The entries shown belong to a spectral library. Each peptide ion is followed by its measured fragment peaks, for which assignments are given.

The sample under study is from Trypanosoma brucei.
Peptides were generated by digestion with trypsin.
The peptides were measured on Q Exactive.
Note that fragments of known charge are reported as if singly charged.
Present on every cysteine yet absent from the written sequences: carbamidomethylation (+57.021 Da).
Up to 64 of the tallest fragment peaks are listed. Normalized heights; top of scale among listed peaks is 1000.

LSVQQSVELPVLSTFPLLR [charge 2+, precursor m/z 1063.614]
101.072   32 Q immonium
120.082   25 F immonium
121.850   14
130.499   17
136.076   74
157.486   19
169.135   18
175.119   49 y1
187.146   22
201.123   41 b2
219.080   17
219.560   24
227.766   17
228.135   33 internal-VQ
239.115   21
240.099   23
242.150   31
257.124   78 internal-QQ
262.152   21
276.166   17
282.183   21 b3-H2O
315.167   17 internal-SVQ
353.058   19
377.228   19
443.226   36 internal-SVQQ
445.278   17
498.343   39 y4
525.270   17
555.245   35
633.294   143
712.148   19
732.363   78
758.350   38
766.002   29
766.487   43
766.668   18
775.366   21
833.486   116 y7
879.371   34
879.509   68
879.657   21
880.226   51
890.421   78
927.411   98
946.572   28 y8
1020.680   20
1023.465   21
1054.402   22
1142.696   1000 y10
1144.692   80
1182.531   24
1255.765   170 y11
1384.811   251 y12
1428.289   98
1441.625   36
1483.861   98 y13
1570.895   100 y14
1571.924   79
1572.881   30
Estimated probability: 99%

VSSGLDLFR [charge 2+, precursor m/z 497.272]
101.072   58
102.056   109
110.072   283
111.045   28
112.087   51 R-NH3 immonium
115.087   30
120.081   1000 F immonium
124.040   93
129.055   45
129.103   477
130.066   43
130.086   90
134.994   43
136.076   328
141.066   28
141.102   40
143.118   30
147.113   118
157.098   24
157.134   43
158.092   96 y1-NH3
159.091   49
159.113   268 a2
169.097   31 b2-H2O
169.133   42
173.129   79
175.119   431 y1
187.108   188 b2
197.130   26
199.180   26
201.123   145 internal-LD-CO
219.150   44
229.119   64 internal-LD
233.165   542 internal-LF-CO
235.107   56
240.134   36
246.156   34
255.146   111
255.662   27
261.160   310 internal-LF
272.173   42
288.203   200
305.161   26 y2-NH3
322.186   37 y2
359.203   31
417.258   33
435.272   180 y3
460.253   31
502.304   24
506.272   274
510.315   121
550.300   267 y4
560.279   35
635.317   423
659.376   27
663.380   88 y5
720.405   207 y6
734.385   896
751.398   28
807.438   688 y7
858.445   35
881.449   116
894.468   580 y8
993.944   26
Estimated probability: 99%

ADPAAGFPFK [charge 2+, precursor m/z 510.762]
101.071   17
102.055   18
110.072   18
113.071   26
115.087   31
120.081   57 F immonium
126.055   16
129.102   175 y1-H2O
130.086   54 y1-NH3
136.076   34
141.066   92
141.102   153
147.113   89 y1
159.076   61 a2
169.097   145
173.129   214
175.119   59
183.149   84
185.092   14
185.165   15
187.071   61 b2
195.113   31
197.129   13
201.124   64
211.144   64
215.139   41
217.134   39
240.135   50 internal-PAA
243.134   14
245.129   42
257.654   21
271.142   17
284.124   24 b3
288.203   102
294.182   40 y2
297.156   14 internal-PAAG
308.197   31
355.162   14 b4
391.234   274 y3
416.231   44
416.298   12
426.200   22 b5
444.225   77 internal-PAAGF
497.272   16
514.299   278
531.324   14
534.294   44
538.304   24 y4
539.290   18
541.278   13 internal-PAAGFP
569.343   15
595.326   86 y5
627.383   53
666.361   313 y6
715.446   17
724.435   428
737.398   313 y7
821.488   1000
830.478   23
834.451   493 y8
974.525   32
1019.603   84
1089.548   28
1176.585   41
Estimated probability: 99%

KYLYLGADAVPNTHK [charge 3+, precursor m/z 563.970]
102.056   16
110.072   64 H immonium
120.081   32
129.066   31 internal-GA
129.103   161 y1-H2O
130.087   24 y1-NH3
136.076   70 Y immonium
138.055   101
143.118   29 internal-LG-CO
147.113   32 y1
155.082   16
156.077   14
159.077   35 internal-AD-CO
171.113   15 internal-LG
175.119   24
187.072   50 internal-AD
197.165   17
202.053   43
212.103   22 internal-PN
219.080   90
239.115   34 internal-TH
244.093   41 internal-GAD
247.143   20
249.160   53 internal-YL-CO
266.162   48 y2-H2O
277.155   47 internal-YL
284.172   81 y2
313.152   31 internal-PNT
315.129   22 internal-GADA
332.164   49
357.178   38 internal-LGAD
367.206   17 y3-H2O
385.220   61 y3
387.238   19 b3-H2O
405.254   34 b3
422.214   54
432.197   19
440.219   35 internal-YLY
450.209   86 internal-PNTH
468.221   85
481.248   24 y4-H2O
499.262   56 y4
520.241   37
532.272   22
560.287   24
568.315   82 b4
578.301   159 y5-H2O
596.317   1000 y5
653.402   16 a5
681.398   89 b5
695.384   71 y6
697.308   132
738.422   84 b6
766.427   38 y7
796.377   108
809.455   30 b7
810.470   18
881.448   61 y8
909.466   145
924.483   273 b8
967.531   27 a9
995.520   261 b9
1009.504   26 y10
1124.684   42
Estimated probability: 99%